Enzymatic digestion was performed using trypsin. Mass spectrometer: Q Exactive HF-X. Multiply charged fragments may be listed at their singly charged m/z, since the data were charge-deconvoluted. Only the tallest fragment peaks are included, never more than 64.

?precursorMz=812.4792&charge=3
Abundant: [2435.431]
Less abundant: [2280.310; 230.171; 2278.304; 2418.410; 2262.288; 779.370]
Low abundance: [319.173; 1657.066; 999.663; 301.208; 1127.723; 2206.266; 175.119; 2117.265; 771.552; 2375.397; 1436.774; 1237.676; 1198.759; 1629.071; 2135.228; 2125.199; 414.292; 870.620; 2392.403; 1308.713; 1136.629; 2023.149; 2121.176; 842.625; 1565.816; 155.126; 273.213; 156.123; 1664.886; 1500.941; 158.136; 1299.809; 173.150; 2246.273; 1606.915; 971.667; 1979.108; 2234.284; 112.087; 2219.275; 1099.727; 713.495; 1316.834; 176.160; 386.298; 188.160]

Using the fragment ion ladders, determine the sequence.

Taking the precursor at m/z 812.4792 with its charge of 3+, we get a neutral mass of 2434.416 Da.

Beginning at water plus a proton (19.018), read the y ions from the C-terminus:
y1 175.119: +156.101 = R
y3 319.173: +144.054 = a gap, perhaps G + S
y 779.370: +460.197 = an unassigned stretch
y 1136.629: +357.259 = K(+229.16)
y 1237.676: +101.047 = T
y 1308.713: +71.037 = A
y 1436.774: +128.061 = Q
y 1565.816: +129.042 = E
y 1664.886: +99.070 = V
y 2135.228: +470.342 = a gap, perhaps K(+229.16) + L/I
Remaining mass between the last y ion and MH+: 300.20 = A with the terminal +229.16

b ladder as read from the N-terminus, with a proton (1.007) as the base:
b1 301.208: +300.201 = A with the terminal +229.16
b2 414.292: +113.084 = L/I
b3 771.552: +357.260 = K(+229.16)
b4 870.620: +99.068 = V
b5 999.663: +129.043 = E
b6 1127.723: +128.060 = Q
b7 1198.759: +71.036 = A
b8 1299.809: +101.050 = T
b9 1657.066: +357.257 = K(+229.16)
b 2117.265: +460.199 = an unassigned stretch
Final b -> MH+ less water: 300.15 = an unassigned stretch

Result: [+229.1629]-ALK[+229.1629]VEQATK[+229.1629]{460.199}{144.054}R, incomplete where a mass is shown. Each L may be isoleucine.

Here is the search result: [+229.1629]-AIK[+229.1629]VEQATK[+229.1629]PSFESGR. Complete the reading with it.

460.199 Da is PSFE, whose residues add up to 460.196.
144.054 Da is SG, whose residues add up to 144.053.
Whole peptide: calculated 2434.415 Da, measured 2434.416.

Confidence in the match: 0.99
Ions assigned:
2435.431  precursor
230.171  tag ion
779.370  y7
319.173  y3
1657.066  b9
999.663  b5
301.208  b1
1127.723  b6
175.119  y1
2117.265  b13
771.552  b3
1436.774  y11
1237.676  y9
1198.759  b7
1629.071  a9
2135.228  y15
414.292  b2
870.620  b4
1308.713  y10
1136.629  y8
842.625  a4
1565.816  y12
273.213  a1
1664.886  y13
1299.809  b8
971.667  a5
112.087  immonium R-NH3
1099.727  a6
386.298  a2